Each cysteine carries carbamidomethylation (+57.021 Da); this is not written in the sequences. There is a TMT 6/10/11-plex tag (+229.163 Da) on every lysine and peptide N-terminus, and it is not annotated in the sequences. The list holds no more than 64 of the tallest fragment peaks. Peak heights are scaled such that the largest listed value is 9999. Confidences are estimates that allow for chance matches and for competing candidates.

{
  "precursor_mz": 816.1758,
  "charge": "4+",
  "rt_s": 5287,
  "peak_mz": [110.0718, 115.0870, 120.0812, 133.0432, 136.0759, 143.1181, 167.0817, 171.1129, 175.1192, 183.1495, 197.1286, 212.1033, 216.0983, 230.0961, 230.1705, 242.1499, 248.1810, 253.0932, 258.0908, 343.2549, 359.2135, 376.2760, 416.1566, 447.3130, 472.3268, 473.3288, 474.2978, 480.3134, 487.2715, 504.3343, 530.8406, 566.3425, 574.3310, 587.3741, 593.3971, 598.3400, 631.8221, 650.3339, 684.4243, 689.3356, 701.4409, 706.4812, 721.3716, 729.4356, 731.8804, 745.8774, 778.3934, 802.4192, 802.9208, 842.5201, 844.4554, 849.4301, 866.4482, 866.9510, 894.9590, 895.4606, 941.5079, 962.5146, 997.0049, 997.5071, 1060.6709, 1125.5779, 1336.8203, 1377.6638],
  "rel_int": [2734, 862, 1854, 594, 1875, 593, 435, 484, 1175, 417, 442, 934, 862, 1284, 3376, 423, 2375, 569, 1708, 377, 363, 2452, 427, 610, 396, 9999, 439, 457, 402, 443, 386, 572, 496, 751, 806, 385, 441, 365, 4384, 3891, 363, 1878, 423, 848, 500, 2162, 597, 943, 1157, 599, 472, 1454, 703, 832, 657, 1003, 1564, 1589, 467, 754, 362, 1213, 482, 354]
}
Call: EQYAGALYHDLLQGFGINTPCPNPK
Confidence: 99%
Elemental formula: C142[13C]8H227N35[15N]2O42S | Precursor mass error: +1.4 ppm | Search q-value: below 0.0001 | Observed mass: 3260.674 Da
Peak labels: Imm-H 110.0718 | Imm-F 120.0812 | Imm-C(cam) 133.0432 | Imm-Y 136.0759 | internal-GI-CO 143.1181 | internal-GI 171.1129 | internal-PN 212.1033 | internal-NT 216.0983 | internal-PC-CO 230.0961 | intact tag 230.1705 | internal-LQ 242.1499 | internal-HD 253.0932 | internal-PC 258.0908 | b1 359.2135 | y1 376.2760 | internal-YHD 416.1566 | y2 473.3288 | b2 487.2715 | y3 587.3741 | b9^2 631.8221 | b3 650.3339 | y4 684.4243 | b10^2 689.3356 | b4 721.3716 | b11^2 745.8774 | b5 778.3934 | b12^2 802.4192 | b12^2 M+1 802.9208 | y5 844.4554 | b6 849.4301 | b13^2 866.4482 | b13^2 M+1 866.9510 | b14^2 894.9590 | b14^2 M+1 895.4606 | y6 941.5079 | b7 962.5146 | b16^2 997.0049 | b16^2 M+1 997.5071 | b8 1125.5779 | b10 1377.6638

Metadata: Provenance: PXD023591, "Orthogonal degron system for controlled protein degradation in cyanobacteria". The sample comes from Synechococcus elongatus PCC 7942 = FACHB-805. Proteins were subjected to digestion with trypsin.